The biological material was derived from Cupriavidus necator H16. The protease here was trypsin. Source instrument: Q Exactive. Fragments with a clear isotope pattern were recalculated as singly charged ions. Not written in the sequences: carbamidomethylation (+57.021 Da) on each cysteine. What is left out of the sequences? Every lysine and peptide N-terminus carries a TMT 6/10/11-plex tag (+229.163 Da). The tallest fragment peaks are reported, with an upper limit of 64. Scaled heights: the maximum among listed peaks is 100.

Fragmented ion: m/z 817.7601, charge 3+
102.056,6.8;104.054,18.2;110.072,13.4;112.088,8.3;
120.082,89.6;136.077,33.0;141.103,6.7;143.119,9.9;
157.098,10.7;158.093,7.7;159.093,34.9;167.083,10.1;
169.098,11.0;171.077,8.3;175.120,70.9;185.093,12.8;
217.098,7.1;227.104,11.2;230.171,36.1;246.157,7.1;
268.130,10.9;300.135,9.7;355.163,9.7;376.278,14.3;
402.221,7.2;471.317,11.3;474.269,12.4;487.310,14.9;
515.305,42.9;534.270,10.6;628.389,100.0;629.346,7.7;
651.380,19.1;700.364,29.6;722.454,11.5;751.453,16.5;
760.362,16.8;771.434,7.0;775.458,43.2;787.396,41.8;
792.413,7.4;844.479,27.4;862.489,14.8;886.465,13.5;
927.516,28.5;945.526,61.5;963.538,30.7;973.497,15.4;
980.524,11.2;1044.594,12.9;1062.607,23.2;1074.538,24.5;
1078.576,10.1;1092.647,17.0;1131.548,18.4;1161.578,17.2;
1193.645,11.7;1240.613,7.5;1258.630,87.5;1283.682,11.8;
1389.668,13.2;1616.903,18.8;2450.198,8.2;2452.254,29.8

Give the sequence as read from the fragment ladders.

Precursor m/z 817.7601 at 3+ works out to 2450.258 Da neutral mass.

The y series goes from the C-terminus, and its starting value is water plus a proton (19.018):
y1 175.120: +156.102 = R
y 474.269: +299.149 = a mass that would fit L/I + W
y 700.364: +226.095 = a mass that would fit E + P
y 787.396: +87.032 = S
y 886.465: +99.069 = V
y 973.497: +87.032 = S
y 1074.538: +101.041 = T
y 1161.578: +87.040 = S
y 1258.630: +97.052 = P
y 1389.668: +131.038 = M
The whole peptide (MH+) lies 1061.60 above the last y ion, matching a gap, left open

b ions, from the N-terminus, starting at a proton (1.007):
b2 402.221: +401.214 = a mass that would fit D + G, after taking off the terminal +229.16
b3 515.305: +113.084 = L/I
b4 628.389: +113.084 = L/I
b5 775.458: +147.069 = F
b6 862.489: +87.031 = S
b7 963.538: +101.049 = T
b8 1062.607: +99.069 = V
b9 1193.645: +131.038 = M

From these steps alone: <gap 401.214>LLFSTVMPSTSVS<gap 226.095><gap 299.149>R. L stands for leucine or isoleucine, which have the same mass.

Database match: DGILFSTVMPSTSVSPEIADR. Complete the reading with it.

[+229.1629]-DG accounts for the 401.214 gap (calc. 401.211).
PE accounts for the 226.095 gap (calc. 226.095).
IAD accounts for the 299.149 gap (calc. 299.148).
Peptide mass: 2450.257 Da (calculated).

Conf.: 99%
Fragment annotation:
- 102.056: Imm-E
- 104.054: Imm-M
- 112.088: Imm-R-17
- 120.082: Imm-F
- 157.098: int PS-28
- 158.093: y1-17
- 167.083: int PS-18
- 175.120: y1
- 185.093: int PS
- 227.104: int PE
- 230.171: cleaved tag
- 402.221: b2
- 474.269: y4
- 487.310: a3
- 515.305: b3
- 628.389: b4
- 700.364: y6
- 775.458: b5
- 787.396: y7
- 844.479: b6-18
- 862.489: b6
- 886.465: y8
- 945.526: b7-18
- 963.538: b7
- 973.497: y9
- 1044.594: b8-18
- 1062.607: b8
- 1074.538: y10
- 1161.578: y11
- 1193.645: b9
- 1240.613: y12-18
- 1258.630: y12
- 1389.668: y13